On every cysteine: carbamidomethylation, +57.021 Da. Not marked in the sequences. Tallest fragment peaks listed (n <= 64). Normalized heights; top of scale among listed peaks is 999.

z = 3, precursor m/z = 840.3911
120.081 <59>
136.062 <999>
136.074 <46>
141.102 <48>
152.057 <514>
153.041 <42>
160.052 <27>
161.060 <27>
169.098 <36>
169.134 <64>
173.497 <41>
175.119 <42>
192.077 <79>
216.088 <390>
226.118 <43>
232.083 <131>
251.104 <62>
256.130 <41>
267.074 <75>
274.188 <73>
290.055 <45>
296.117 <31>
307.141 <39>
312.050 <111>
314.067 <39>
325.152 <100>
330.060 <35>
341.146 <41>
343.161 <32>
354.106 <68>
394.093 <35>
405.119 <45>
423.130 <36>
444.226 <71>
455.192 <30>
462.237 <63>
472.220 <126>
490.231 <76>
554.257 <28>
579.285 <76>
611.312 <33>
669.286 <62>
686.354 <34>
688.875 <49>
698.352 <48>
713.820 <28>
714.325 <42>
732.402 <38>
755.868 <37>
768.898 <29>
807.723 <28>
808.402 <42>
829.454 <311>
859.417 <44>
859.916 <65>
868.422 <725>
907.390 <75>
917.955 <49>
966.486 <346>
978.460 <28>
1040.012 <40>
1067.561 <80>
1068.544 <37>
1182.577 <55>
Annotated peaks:
120.081 Imm-F
169.098 b2-H3PO4
175.119 y1
256.130 b3-H3PO4
267.074 b2
274.188 y2
341.146 internal PQD
343.161 b4-H3PO4
354.106 b3
423.130 b4-H2O
455.192 internal PQDN
490.231 b5-H3PO4
554.257 internal PQDNV
669.286 internal PQDNVD
686.354 b7-H3PO4
698.352 y13++
732.402 y7
755.868 y14++
807.723 precursor-H3PO4+++
829.454 y8
859.417 y16-H2O++
859.916 y16-NH3++
868.422 y16++
917.955 y17++
1040.012 y19++
1067.561 y10
1182.577 y11
Top hit: S[Phospho]VSSFPVPQDNVDTHPGSGKEVR
P(correct): 95%
Mods: phosphorylation on S1 | Theoretical neutral mass: 2518.1489 Da | Error: +1.0 ppm | Share of listed intensity explained: 36% | Backbone bonds with an ion: 13 of 22 | Measured neutral mass: 2518.151 Da | Residues the ladder does not order: S1-V2, F5-P6, P8-Q9, N11-V12, T14-H15, G17-E21

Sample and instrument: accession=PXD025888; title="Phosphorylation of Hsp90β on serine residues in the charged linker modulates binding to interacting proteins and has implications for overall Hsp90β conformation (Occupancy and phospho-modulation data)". The specimen is from Homo sapiens. Analysis was carried out on Orbitrap Fusion.